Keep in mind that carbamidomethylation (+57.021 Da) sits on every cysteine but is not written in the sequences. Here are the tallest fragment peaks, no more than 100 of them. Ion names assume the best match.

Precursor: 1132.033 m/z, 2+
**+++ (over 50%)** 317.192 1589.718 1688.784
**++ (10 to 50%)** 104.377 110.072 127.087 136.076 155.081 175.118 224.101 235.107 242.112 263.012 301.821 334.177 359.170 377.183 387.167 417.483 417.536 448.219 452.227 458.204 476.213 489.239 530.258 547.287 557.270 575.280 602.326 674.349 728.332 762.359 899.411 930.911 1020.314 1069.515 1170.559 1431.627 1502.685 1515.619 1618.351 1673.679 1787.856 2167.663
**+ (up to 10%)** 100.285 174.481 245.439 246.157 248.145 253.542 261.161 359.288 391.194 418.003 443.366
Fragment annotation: y1 +R = 175.118; y2 +A = 246.157; y3 +A = 317.192; y5 +GD = 489.239; y6 +I = 602.326; y7 +C = 762.359; y8 +H = 899.411; y10 +GL = 1069.515; y11 +T = 1170.559; y13 +CT = 1431.627; y14 +A = 1502.685; y15 +S = 1589.718; y16 +V = 1688.784; y17 +V = 1787.856; b2 +GP = 155.081; b3 +S = 242.112; b5 +YA = 476.213; b6 +V = 575.280; b7 +V = 674.349; b3-18 = 224.101; b4-18 = 387.167; b5-18 = 458.204; b6-18 = 557.270; a2 = 127.087; a5 = 448.219; a6 = 547.287; int(YA) = 235.107; int(YAV) = 334.177; Imm-H = 110.072; Imm-Y = 136.076
Interpretation: GPSYAVVSACTTGLHCIGDAAR
Assignment confidence: 0.99
PTMs: only the fixed ones; Theoretical neutral mass: 2262.0521 Da; Explained intensity: 71%; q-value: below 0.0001; Source protein: 3-oxoacyl-[acyl-carrier-protein] synthase 2 (fabF, A0ABR4RK43); Protein positions: 154-175; Organism: Bordetella bronchiseptica; Residues the ladder does not order: G1-P2, Y4-A5, C10-T11, G13-L14, G18-D19

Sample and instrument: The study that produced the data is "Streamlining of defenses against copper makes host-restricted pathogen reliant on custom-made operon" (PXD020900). Organism: Bordetella bronchiseptica. Sample conditions: material: cells; medium: Stainer-Scholte medium. The proteins underwent trypsin digestion. Note that the instrument was Q Exactive.